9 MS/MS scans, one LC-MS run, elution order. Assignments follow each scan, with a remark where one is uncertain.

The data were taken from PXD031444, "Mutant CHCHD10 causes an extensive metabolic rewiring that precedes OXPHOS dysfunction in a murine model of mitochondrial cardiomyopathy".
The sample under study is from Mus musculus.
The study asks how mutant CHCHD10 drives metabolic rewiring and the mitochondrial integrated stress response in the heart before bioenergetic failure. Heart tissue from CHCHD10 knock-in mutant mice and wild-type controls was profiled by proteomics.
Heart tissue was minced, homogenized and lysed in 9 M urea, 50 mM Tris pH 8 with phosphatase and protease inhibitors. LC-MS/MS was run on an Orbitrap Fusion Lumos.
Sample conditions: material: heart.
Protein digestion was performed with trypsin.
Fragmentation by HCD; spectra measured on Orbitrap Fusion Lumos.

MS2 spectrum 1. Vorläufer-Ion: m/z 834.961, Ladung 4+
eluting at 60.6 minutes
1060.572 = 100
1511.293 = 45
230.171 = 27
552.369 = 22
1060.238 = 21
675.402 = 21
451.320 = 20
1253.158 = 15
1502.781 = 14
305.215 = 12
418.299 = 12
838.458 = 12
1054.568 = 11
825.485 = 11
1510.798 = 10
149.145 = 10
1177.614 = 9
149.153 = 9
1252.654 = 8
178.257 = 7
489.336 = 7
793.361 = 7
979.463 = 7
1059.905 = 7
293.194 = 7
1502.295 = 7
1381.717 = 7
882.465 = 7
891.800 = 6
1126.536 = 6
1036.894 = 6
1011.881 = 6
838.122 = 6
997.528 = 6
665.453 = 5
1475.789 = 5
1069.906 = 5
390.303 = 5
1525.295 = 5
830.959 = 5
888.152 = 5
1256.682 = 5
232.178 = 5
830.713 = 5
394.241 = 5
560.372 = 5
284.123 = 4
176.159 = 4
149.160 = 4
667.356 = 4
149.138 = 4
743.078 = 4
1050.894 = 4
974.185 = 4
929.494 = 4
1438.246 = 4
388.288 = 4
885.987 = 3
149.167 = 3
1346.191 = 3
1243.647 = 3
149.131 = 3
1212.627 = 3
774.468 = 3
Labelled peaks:
y1+: 451.320
y2+: 552.369
y3+: 665.453
y4+: 825.485
y6+: 997.528
y19+++: 888.152
b1+: 418.299
b2+: 489.336
b3+: 560.372
b4+: 675.402
b5+: 774.468
b16+++: 743.078
b19++: 1256.682
b19+++: 838.122
a1+: 390.303
prec-NH3++++: 830.713
tag ion: 305.215
prec-NH3++++ 13C: 830.959
b19+++ 13C: 838.458
Leading candidate: (+304.21)-LAADVGK(+304.21)GSSQREFN(+0.98)GLGDC(+57.02)LTK(+304.21) (toss-up) or (+304.21)-LAADVGK(+304.21)GSSQREFNGLGDC(+57.02)LTK(+304.21) via the M+1 peak (toss-up)
The extra dalton could be deamidation or an isotope peak.
Organism: Mus musculus

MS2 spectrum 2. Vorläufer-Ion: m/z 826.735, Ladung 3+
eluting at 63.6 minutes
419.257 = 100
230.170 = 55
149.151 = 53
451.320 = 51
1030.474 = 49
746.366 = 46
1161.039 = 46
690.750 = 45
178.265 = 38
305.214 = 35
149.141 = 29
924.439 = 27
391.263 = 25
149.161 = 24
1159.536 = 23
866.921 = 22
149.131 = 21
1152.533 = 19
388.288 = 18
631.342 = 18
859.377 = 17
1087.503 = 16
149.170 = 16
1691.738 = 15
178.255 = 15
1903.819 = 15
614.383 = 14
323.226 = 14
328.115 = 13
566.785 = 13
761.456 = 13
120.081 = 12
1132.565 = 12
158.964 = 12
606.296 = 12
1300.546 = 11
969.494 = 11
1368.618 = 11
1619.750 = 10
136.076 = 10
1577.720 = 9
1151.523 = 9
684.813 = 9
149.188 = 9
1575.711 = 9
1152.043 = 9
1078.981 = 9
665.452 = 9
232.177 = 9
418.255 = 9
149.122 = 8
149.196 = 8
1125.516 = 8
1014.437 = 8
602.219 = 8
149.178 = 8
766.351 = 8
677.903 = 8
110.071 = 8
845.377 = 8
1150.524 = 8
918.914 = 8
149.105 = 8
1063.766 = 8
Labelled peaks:
y1+: 451.320
y2+: 614.383
y3+: 761.456
y5+: 969.494
y6+: 1132.565
y6++: 566.785
y10+: 1619.750
y11++: 866.921
y12++: 924.439
y14++: 1030.474
b1+: 419.257
b3+: 631.342
b4+: 746.366
a1+: 391.263
int PDD: 328.115
Imm-F: 120.081
Imm-Y: 136.076
tag ion: 305.214
Leading candidate: (+304.21)-NPDDITQEEYGEFYK(+304.21) plus a sodium ion in place of a proton (+21.982 Da), site not determined (very likely)
Organism: Mus musculus

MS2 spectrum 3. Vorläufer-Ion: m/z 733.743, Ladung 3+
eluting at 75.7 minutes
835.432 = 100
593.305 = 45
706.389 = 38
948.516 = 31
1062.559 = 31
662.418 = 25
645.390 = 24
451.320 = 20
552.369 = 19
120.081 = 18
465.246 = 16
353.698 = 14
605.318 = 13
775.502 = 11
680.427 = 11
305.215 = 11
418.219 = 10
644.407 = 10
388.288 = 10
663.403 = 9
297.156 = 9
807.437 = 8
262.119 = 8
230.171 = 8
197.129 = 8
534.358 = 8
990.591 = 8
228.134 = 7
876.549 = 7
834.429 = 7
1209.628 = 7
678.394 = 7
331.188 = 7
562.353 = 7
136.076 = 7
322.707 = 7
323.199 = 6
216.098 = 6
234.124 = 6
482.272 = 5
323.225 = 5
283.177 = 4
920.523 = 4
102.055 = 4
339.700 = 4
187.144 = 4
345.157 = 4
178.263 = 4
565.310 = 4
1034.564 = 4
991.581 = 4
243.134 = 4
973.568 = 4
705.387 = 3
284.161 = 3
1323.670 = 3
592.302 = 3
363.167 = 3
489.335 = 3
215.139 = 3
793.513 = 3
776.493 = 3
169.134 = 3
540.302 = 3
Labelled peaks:
y1+: 451.320
y2+: 552.369
y3+: 680.427
y4+: 793.513
y5+: 876.549
y6+: 990.591
b1+: 465.246
b2+: 593.305
b3+: 706.389
b4+: 835.432
b5+: 948.516
b6+: 1062.559
b7+: 1209.628
b8+: 1323.670
y2-H2O+: 534.358
y3-H2O+: 662.418
y3-NH3+: 663.403
y4-H2O+: 775.502
y6-NH3+: 973.568
a2+: 565.310
a3+: 678.394
a4+: 807.437
a5+: 920.523
a6+: 1034.564
int T(-18.01)L-CO: 169.134
int T(-18.01)L: 197.129
int LE-CO: 215.139
int IN: 228.134
int NF-CO: 234.124
int LE: 243.134
int NF: 262.119
int FNT(-18.01): 345.157
Imm-E: 102.055
Imm-F: 120.081
tag ion: 305.215
Leading candidate: (+304.21)-C(+57.02)QLEINFNT(-18.01)LQTK(+304.21) (likely) or (+304.21)-C(+57.02)QLEINFNTLQT(-18.01)K(+304.21) (long shot)
Too few site-determining ions to place the modification firmly.

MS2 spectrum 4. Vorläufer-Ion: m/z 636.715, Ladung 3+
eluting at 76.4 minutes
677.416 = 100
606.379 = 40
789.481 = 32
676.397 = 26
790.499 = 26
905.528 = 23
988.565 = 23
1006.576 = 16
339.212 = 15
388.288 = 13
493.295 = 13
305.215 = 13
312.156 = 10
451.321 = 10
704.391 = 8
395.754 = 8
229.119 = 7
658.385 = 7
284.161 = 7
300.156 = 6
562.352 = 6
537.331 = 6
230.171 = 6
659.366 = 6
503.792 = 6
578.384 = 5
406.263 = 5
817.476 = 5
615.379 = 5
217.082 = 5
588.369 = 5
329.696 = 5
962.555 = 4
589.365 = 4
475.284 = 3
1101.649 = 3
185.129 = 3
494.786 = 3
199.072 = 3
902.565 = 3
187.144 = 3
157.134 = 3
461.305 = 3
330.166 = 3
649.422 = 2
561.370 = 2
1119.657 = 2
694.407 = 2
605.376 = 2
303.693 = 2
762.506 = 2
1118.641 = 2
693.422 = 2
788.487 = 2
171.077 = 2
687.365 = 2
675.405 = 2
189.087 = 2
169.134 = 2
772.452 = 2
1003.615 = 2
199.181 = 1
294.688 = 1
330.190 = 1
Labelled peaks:
y1+: 451.321
y3+: 676.397
y4+: 789.481
y5+: 902.565
y6+: 1003.615
y7+: 1118.641
b1+: 406.263
b2+: 493.295
b3+: 606.379
b4+: 677.416
b5+: 790.499
b6+: 905.528
b7+: 1006.576
b8+: 1119.657
y2-H2O+: 561.370
y2-NH3+: 562.352
y3-H2O+: 658.385
y3-NH3+: 659.366
y3-NH3++: 330.190
y4-NH3+: 772.452
b2-H2O+: 475.284
b3-H2O+: 588.369
b7-H2O+: 988.565
b8-H2O+: 1101.649
a3+: 578.384
a4+: 649.422
a5+: 762.506
int IA-CO: 157.134
int IA: 185.129
int DT-CO: 189.087
int DT-H2O: 199.072
int DT: 217.082
int ID: 229.119
int AID: 300.156
int IDT-H2O: 312.156
int IDT: 330.166
tag ion: 305.215
Leading candidate: (+304.21)-TSIAIDTIIN(-17.03)QK(+304.21) (likely) or (+304.21)-TSIAIDTIINQ(-17.03)K(+304.21) (long shot)
Too few site-determining ions to place the modification firmly.

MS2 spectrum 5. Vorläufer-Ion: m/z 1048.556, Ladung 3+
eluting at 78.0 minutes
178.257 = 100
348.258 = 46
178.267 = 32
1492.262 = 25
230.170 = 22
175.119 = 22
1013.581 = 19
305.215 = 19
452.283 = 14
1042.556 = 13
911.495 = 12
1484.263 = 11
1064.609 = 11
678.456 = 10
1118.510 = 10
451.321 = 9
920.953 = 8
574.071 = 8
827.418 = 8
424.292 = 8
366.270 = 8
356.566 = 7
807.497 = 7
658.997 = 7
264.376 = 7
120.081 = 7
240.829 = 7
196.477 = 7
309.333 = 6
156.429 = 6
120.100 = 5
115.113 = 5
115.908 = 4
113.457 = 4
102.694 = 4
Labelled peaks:
y1+: 175.119
y3+: 678.456
y4+: 807.497
y7+: 1064.609
y13++: 1013.581
b1+: 452.283
a1+: 424.292
prec-NH3+++: 1042.556
Imm-F: 120.081
tag ion: 305.215
Leading candidate: (+304.21)-FC(+57.02)GWFDAELSEK(+304.21)GAEEAK(+304.21)R via the M+1 peak (very likely)
Bond coverage: 6 of 18 | Organism: Mus musculus | Residues the ladder does not order: C2-D6, A7-K12, G13-E15, A17-K18

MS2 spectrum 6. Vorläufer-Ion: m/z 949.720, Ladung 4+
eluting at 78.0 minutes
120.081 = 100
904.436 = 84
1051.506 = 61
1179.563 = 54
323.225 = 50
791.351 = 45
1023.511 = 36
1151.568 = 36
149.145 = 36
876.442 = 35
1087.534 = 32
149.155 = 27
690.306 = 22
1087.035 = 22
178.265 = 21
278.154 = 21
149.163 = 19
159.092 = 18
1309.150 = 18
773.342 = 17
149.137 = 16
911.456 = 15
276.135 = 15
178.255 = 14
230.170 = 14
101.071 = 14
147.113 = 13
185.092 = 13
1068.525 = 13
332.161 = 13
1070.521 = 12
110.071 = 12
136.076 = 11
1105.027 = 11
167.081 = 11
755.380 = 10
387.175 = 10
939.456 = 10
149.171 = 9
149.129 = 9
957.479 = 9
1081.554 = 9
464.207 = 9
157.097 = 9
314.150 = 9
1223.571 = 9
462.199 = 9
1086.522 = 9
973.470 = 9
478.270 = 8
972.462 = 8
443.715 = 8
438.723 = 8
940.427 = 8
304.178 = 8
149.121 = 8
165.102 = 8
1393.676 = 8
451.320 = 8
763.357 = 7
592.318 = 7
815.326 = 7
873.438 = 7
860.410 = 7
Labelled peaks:
y1+: 451.320
y17++: 1087.035
y21++: 1309.150
b2+: 304.178
b3+: 464.207
b5+: 690.306
b6+: 791.351
b7+: 904.436
b8+: 1051.506
b9+: 1179.563
b6-H2O+: 773.342
b6-H2O++: 387.175
b7-H2O++: 443.715
a6+: 763.357
a7+: 876.442
a8+: 1023.511
a9+: 1151.568
int PS-CO: 157.097
int PS-H2O: 167.081
int PS: 185.092
int FQ: 276.135
int PSF-H2O: 314.150
int PSF: 332.161
Imm-Q: 101.071
Imm-H: 110.071
Imm-F: 120.081
Imm-Y: 136.076
y17++ 13C: 1087.534
Leading candidate: FRC(+57.02)PETLFQPSFIGMESAGIHETTYNSIMK(+304.21) (very likely)
Bond coverage: 9 of 29 | Residues the ladder does not order: F1-R2, P4-E5, P10-I13, G14-M29

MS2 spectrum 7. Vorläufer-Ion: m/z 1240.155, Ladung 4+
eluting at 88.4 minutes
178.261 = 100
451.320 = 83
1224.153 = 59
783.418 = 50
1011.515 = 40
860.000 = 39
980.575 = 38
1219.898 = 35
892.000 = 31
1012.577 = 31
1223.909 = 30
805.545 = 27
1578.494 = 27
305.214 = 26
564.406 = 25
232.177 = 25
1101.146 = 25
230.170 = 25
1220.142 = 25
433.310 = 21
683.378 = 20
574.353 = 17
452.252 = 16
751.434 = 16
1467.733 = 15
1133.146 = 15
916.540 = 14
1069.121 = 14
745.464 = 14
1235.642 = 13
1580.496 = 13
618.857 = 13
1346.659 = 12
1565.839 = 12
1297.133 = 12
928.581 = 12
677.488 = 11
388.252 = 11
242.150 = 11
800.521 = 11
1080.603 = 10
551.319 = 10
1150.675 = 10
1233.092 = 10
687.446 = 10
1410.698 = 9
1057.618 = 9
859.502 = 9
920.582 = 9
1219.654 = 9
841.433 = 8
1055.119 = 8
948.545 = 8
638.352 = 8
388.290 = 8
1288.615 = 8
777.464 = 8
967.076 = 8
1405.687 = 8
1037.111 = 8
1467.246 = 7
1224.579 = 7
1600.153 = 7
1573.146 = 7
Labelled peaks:
y1+: 451.320
y2+: 564.406
y3+: 677.488
y4+: 805.545
y5+: 920.582
y6+: 1080.603
y7++: 618.857
y8++: 683.378
y10+: 1565.839
y10++: 783.418
y14++: 1011.515
y18++: 1233.092
y19++: 1297.133
y20++: 1346.659
y21++: 1410.698
y22++: 1467.246
b1+: 452.252
b2+: 551.319
b3+: 638.352
b4+: 751.434
b8++: 777.464
b10++: 892.000
b11++: 948.545
b12++: 1012.577
b13++: 1069.121
b14++: 1133.146
y1-H2O+: 433.310
y18-NH3++: 1224.579
y19-NH3++: 1288.615
b3-CH4SO+: 574.353
b5-CH4SO+: 800.521
b6-CH4SO+: 928.581
b7-CH4SO+: 1057.618
prec-CH4SO++++: 1223.909
prec-NH3++++: 1235.642
int LQ: 242.150
tag ion: 305.214
prec-CH4SO++++ 13C: 1224.153
Leading candidate: (+304.21)-M(+15.99)VSLLQEK(+304.21)NDLQLQVQAEQDNLNDAEERC(+57.02)DQLIK(+304.21) via the M+1 peak (near certain)
Bond coverage: 22 of 33 | Organism: Mus musculus | Residues the ladder does not order: L5-K8, N9-D10, A17-D20, N21-D24, A25-E26

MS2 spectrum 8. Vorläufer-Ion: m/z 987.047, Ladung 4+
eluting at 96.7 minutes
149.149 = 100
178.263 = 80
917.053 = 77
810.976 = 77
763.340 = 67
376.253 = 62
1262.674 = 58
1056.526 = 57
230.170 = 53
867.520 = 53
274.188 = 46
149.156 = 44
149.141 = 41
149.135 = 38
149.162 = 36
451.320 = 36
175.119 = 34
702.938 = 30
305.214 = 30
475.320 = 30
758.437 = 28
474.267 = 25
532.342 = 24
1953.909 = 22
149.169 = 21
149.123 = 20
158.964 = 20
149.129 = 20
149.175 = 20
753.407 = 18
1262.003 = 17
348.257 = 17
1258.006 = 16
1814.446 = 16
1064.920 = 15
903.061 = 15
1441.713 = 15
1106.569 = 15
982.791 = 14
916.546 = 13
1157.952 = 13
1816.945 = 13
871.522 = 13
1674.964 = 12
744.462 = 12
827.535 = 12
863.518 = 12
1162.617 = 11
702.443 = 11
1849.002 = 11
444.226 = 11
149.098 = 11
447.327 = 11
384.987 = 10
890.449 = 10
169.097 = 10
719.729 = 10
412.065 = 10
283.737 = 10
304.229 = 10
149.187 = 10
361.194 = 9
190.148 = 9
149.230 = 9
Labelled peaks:
y1+: 175.119
y2+: 274.188
y4+: 474.267
y6+: 763.340
y9+: 1441.713
y15++: 1056.526
y17++: 1162.617
b1+: 376.253
b2+: 475.320
b3+: 532.342
b5+: 758.437
b6+: 871.522
b8++: 702.938
b10++: 810.976
b11++: 867.520
b12++: 917.053
b9-H2O++: 744.462
a1+: 348.257
a2+: 447.327
int PA: 169.097
int PAFQ: 444.226
tag ion: 305.214
Leading candidate: (+304.21)-AVGPEITK(+304.21)TDLVPAFQNLMK(+304.21)DC(+57.02)EAEVR via the M+1 peak (near certain)
Bond coverage: 14 of 26 | Organism: Mus musculus | Residues the ladder does not order: P4-E5, T7-K8, T9-D10, P13-L18, M19-D21, C22-E23, A24-E25

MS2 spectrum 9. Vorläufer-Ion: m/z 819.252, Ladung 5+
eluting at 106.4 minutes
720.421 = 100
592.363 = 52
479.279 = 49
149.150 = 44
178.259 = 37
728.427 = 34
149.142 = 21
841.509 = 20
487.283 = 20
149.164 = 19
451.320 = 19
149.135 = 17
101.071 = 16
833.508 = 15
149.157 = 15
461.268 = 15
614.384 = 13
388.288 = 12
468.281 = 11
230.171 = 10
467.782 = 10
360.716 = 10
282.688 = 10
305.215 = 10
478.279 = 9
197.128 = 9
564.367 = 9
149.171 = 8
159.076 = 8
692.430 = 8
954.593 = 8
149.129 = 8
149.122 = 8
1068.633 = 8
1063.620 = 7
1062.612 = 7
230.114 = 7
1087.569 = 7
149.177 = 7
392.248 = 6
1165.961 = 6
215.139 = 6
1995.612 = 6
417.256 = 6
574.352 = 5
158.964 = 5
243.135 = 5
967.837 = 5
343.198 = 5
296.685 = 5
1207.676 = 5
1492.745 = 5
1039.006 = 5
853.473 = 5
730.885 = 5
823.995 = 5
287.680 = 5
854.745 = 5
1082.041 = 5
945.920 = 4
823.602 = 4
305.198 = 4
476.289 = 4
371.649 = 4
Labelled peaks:
y1+: 451.320
y2+: 614.384
y3+: 728.427
y4+: 841.509
y5+: 954.593
y6+: 1068.633
b1+: 392.248
b2+: 479.279
b3+: 592.363
b4+: 720.421
b5+: 833.508
b8+: 1062.612
b2-H2O+: 461.268
b3-H2O+: 574.352
a3+: 564.367
a4+: 692.430
int TG: 159.076
int IT-H2O: 197.128
int IT: 215.139
int TGA: 230.114
int LE: 243.135
int QIT: 343.198
int HNII: 478.279
int K(+304.21)QYE: 853.473
Imm-Q: 101.071
tag ion: 305.215
b8+ 13C: 1063.620
Leading candidate: (+304.21)-SSIQITGALEDQMNQLK(+304.21)QYEHNIINYK(+304.21) via the M+1 peak (likely) or (+304.21)-SSIQITGALEDQMN(+0.98)QLK(+304.21)QYEHNIINYK(+304.21) (long shot)
The extra dalton could be deamidation or an isotope peak.
Organism: Mus musculus